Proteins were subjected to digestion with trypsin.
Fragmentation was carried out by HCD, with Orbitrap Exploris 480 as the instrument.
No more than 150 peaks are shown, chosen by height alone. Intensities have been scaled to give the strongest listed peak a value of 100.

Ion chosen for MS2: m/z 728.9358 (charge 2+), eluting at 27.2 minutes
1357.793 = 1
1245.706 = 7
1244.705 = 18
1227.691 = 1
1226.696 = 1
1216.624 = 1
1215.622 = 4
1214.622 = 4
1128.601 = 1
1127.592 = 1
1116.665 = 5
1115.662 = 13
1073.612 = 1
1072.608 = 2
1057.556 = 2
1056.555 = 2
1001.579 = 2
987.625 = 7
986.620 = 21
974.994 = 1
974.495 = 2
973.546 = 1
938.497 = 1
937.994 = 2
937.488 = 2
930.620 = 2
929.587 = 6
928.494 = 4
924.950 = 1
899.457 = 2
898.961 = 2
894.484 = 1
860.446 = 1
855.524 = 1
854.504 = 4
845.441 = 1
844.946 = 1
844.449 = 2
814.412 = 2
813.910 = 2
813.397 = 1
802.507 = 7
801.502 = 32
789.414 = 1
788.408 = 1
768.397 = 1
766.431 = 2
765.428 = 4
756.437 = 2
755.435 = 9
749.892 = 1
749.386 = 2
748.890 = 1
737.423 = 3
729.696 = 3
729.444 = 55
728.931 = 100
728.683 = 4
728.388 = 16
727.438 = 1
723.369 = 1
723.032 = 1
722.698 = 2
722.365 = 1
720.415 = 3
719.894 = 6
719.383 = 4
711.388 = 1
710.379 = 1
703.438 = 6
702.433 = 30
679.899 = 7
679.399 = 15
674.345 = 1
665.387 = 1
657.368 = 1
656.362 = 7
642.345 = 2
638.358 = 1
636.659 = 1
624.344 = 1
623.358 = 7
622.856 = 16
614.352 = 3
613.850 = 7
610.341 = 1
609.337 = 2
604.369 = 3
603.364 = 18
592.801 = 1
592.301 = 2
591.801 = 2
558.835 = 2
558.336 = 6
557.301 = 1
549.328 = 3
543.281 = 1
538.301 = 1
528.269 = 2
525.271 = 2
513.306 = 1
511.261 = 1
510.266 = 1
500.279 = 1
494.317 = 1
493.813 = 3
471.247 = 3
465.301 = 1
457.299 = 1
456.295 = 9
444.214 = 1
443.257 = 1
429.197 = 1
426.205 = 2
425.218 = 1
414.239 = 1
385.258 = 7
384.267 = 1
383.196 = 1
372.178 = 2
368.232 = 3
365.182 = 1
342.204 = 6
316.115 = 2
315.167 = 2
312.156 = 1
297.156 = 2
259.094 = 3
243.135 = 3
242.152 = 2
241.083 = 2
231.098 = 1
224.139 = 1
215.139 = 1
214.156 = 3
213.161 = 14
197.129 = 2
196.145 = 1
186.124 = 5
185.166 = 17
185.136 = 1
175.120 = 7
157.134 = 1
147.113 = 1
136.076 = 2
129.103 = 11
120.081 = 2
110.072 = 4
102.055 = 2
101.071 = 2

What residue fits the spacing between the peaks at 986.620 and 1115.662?
Between the peaks lies a gap of 129.042, matching glutamate (E), for which the residue mass is 129.043.

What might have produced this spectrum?
VLEEGKVVFAPLR, probability 99%

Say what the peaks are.
imm E (102.06); imm F (120.08); y1+ (175.12); a2+ (185.17); internal GK (186.12); b2+ (213.16); internal LE-CO (215.14); internal EE-CO (231.10); internal EE-H2O (241.08); internal LE (243.14); internal EE (259.09); internal EGK-H2O (297.16); internal EGK (315.17); internal EEG (316.12); b3+ (342.20); y3-NH3+ (368.23); internal LEE (372.18); y3+ (385.26); internal EGKV (414.24); internal LEEG (429.20); internal EEGK (444.21); y4+ (456.30); y4+ 13C (457.30); y8++ (465.30); b4+ (471.25); y9++ (493.81); y9++ 13C (494.32); b5+ (528.27); y10-H2O++ (549.33); y10++ (558.34); y10++ 13C (558.84); y5+ (603.36); y5+ 13C (604.37); y11-H2O++ (613.85); y11-H2O++ 13C (614.35); y11++ (622.86); y11++ 13C (623.36); b6-H2O+ (638.36); b6+ (656.36); b6+ 13C (657.37); y12++ (679.40); y12++ 13C (679.90); y6+ (702.43); y6+ 13C (703.44); precursor-NH3++ (720.42); a7+ (727.44); precursor++ (728.93); b7-H2O+ (737.42); b7+ (755.44); b7+ 13C (756.44); y7+ (801.50); y7+ 13C (802.51); b8+ (854.50); y9+ (986.62); y9+ 13C (987.63); b9+ (1001.58); b10+ (1072.61); b10+ 13C (1073.61); y10+ (1115.66); y10+ 13C (1116.67); y11-H2O+ (1226.70); y11-H2O+ 13C (1227.69); y11+ (1244.71); y11+ 13C (1245.71); y12+ (1357.79)